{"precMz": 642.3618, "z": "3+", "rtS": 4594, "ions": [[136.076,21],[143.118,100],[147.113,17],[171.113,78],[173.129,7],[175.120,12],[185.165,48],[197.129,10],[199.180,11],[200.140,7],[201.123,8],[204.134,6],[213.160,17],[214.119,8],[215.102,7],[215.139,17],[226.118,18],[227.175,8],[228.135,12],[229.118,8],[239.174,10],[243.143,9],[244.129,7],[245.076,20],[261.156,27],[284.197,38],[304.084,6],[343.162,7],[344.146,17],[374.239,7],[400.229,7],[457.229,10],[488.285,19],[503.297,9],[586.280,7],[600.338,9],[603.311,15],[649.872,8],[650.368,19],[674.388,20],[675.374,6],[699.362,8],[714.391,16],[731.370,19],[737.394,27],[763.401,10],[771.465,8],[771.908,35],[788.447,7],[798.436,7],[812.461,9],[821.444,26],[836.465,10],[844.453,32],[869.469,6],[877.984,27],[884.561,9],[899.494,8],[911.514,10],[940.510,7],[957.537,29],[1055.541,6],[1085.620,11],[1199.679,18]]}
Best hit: AVLVDEVNKLLQDNLNK (0.99)
Modifications: none
Theoretical neutral mass: 1924.0629 Da
Precursor error: +0.3 ppm
Intensity explained: 73%
Order not fixed by the main ion series: A1-V2
Assigned peaks:
147.113 y1 +K
261.156 y2 +N
374.239 y3 +L
488.285 y4 +N
603.311 y5 +D
731.370 y6 +Q
844.453 y7 +L
957.537 y8 +L
1085.620 y9 +K
1199.679 y10 +N
600.338 y10²⁺
649.872 y11²⁺ +V
714.391 y12²⁺ +E
771.908 y13²⁺ +D
821.444 y14²⁺ +V
877.984 y15²⁺ +L
171.113 b2 +AV
284.197 b3 +L
244.129 y2-NH3
586.280 y5-NH3
940.510 y8-NH3
763.401 y13-NH3²⁺
869.469 y15-NH3²⁺
143.118 a2
185.165 internal-VL-CO
199.180 internal-LL-CO
200.140 internal-NL-CO
201.123 internal-EV-CO
213.160 internal-VL
214.119 internal-VN
215.102 internal-VD
227.175 internal-LL
228.135 internal-NL
229.118 internal-EV
245.076 internal-DE
343.162 internal-EVN
344.146 internal-VDE
457.229 internal-LVDE

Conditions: The sample was obtained from Maribacter sp. MAR_2009_72. enzyme=trypsin. MS2 spectra: HCD, acquired on Q Exactive HF.